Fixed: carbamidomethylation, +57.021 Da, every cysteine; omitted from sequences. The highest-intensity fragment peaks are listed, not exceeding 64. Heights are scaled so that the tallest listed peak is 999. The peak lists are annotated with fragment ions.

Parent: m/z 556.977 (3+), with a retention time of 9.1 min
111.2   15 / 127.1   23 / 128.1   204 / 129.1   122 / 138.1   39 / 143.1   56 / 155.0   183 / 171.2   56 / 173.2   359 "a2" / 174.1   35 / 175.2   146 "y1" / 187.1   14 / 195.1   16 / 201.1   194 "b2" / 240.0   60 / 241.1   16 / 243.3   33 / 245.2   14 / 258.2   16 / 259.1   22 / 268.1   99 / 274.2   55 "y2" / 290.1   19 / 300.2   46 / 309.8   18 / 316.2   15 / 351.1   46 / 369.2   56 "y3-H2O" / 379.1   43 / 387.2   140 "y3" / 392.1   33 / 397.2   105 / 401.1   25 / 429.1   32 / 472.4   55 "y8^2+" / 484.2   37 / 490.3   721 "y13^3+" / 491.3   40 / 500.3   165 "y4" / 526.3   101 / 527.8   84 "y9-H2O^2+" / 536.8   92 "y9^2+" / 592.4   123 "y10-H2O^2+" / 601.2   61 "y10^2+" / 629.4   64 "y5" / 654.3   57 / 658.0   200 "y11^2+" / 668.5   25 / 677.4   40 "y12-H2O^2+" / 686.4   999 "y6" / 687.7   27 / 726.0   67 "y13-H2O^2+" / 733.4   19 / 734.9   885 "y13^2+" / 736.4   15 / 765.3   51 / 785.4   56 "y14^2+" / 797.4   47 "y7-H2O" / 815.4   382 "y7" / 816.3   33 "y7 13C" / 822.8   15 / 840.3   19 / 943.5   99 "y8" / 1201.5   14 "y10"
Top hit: VTPGLEEKEGELLVR
Certainty: 95%
Other possibilities: none
Molecular formula: C73H125N19O25 | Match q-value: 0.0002 | Neutral mass: 1667.909 Da

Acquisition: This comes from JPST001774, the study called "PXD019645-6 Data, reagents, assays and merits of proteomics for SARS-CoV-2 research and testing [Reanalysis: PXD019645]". The proteins had been digested by trypsin. Measurements were performed with Orbitrap Fusion Lumos as the instrument. Expect fragment mass errors of up to 0.5 m/z.